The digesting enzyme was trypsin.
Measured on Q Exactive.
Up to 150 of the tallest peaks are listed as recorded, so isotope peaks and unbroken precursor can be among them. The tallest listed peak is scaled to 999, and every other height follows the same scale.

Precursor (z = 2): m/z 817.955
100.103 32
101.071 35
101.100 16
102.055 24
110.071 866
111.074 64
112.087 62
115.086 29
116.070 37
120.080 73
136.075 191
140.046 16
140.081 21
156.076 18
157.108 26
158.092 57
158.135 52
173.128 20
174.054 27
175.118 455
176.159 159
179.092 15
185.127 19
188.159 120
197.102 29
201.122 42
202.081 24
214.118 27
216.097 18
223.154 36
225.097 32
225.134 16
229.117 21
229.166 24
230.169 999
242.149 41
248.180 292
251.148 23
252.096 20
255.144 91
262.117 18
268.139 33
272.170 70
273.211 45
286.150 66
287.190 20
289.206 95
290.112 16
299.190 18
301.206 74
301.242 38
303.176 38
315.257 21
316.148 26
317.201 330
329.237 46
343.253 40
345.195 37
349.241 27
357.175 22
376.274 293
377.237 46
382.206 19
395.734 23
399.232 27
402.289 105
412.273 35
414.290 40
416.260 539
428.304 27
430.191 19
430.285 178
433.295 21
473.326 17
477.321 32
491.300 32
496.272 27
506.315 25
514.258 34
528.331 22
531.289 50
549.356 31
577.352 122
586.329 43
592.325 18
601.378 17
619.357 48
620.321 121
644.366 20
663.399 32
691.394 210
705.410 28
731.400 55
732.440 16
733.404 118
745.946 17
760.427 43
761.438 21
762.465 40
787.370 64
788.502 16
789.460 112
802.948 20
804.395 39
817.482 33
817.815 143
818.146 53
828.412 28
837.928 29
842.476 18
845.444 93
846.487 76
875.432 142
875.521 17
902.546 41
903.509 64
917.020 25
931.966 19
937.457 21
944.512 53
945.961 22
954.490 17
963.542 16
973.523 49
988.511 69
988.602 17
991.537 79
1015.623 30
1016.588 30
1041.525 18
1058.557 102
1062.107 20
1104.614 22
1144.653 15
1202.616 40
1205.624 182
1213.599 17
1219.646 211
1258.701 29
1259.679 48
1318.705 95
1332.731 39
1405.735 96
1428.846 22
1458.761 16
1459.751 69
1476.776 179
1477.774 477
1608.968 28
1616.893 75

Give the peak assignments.
  175.118 y1 +R
  303.176 y2 +Q
  416.260 y3 +L
  531.289 y4 +D
  644.366 y5 +L
  731.400 y6 +S
  845.444 y7 +N
  944.512 y8 +V
  1058.557 y9 +N
  1205.624 y10 +F
  1318.705 y11 +I
  317.201 b1 +[TMT6plex]-S
  430.285 b2 +I
  577.352 b3 +F
  691.394 b4 +N
  991.537 b7 +VNS
  1104.614 b8 +L
  1219.646 b9 +D
  1332.731 b10 +L
  157.108 y1-H2O
  158.092 y1-NH3
  286.150 y2-NH3
  399.232 y3-NH3
  514.258 y4-NH3
  828.412 y7-NH3
  1041.525 y9-NH3
  412.273 b2-H2O
  973.523 b7-H2O
  1202.616 b9-NH3
  289.206 a1
  402.289 a2
  549.356 a3
  663.399 a4
  963.542 a7
  316.148 int SLD
  357.175 int DLQ
  430.191 int NSLD
  101.071 imm(Q)
  112.087 imm(R-NH3)
  120.080 imm(F)
  230.169 cleaved tag

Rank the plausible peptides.
  [TMT6plex]-SIFNVNSLDLQR (confidence 0.99)

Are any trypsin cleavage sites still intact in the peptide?
None were missed.

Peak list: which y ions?
y1, y2, y3, y4, y5, y6, y7, y8, y9, y10 and y11.